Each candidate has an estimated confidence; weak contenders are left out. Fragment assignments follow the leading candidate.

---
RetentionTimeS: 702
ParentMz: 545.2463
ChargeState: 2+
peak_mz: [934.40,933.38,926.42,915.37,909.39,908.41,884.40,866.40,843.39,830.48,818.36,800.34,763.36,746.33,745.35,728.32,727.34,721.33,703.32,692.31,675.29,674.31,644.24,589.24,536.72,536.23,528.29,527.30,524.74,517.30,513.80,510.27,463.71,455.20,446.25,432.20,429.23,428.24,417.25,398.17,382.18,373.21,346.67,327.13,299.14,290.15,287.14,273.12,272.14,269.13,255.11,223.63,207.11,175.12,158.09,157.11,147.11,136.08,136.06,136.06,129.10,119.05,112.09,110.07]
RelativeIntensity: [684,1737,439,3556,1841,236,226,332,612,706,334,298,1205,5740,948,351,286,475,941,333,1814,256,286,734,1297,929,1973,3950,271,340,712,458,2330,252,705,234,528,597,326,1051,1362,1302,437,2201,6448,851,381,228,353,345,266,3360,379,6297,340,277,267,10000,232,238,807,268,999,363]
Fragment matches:
ion	m/z
immonium R-NH3	112.09
immonium Y	136.08
y1-H2O	157.11
y1-NH3	158.09
y1	175.12
y2-H2O	272.14
y2-NH3	273.12
y2	290.15
a2	299.14
b2	327.13
y5++	346.67
y6++	382.18
b3	398.17
y3-H2O	428.24
y3-NH3	429.23
y3	446.25
y7-NH3++	455.20
y7++	463.71
parent-H2O++	536.23
parent-NH3++	536.72
b5	644.24
y5-H2O	674.31
y5-NH3	675.29
y5	692.31
y6-H2O	745.35
y6-NH3	746.33
y6	763.36
b6	800.34
y7-H2O	908.41
y7-NH3	909.39
b7	915.37
y7	926.42
Proposed peptide: YYAMDRDR - very strong, 99%
Mods: none; Molecular formula: C46H68N14O15S; Bond coverage: 6 of 7; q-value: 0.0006; Neutral mass: 1088.478 Da

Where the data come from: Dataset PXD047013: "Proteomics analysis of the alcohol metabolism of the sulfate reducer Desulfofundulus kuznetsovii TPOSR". Sample: Desulfofundulus sp. TPOSR. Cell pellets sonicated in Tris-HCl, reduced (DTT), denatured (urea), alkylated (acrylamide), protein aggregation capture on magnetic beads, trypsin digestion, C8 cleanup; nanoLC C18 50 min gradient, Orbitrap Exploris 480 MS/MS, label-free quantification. Experimental condition: strain: TPOSR (DSM 110707); genome: GCF_011393055.1; material: cells; treatment: lactate (20 mM) as electron donor; time: mid-exponential phase. Enzymatic digestion was performed using trypsin. Precursors were fragmented using HCD; instrument: Orbitrap Exploris 480.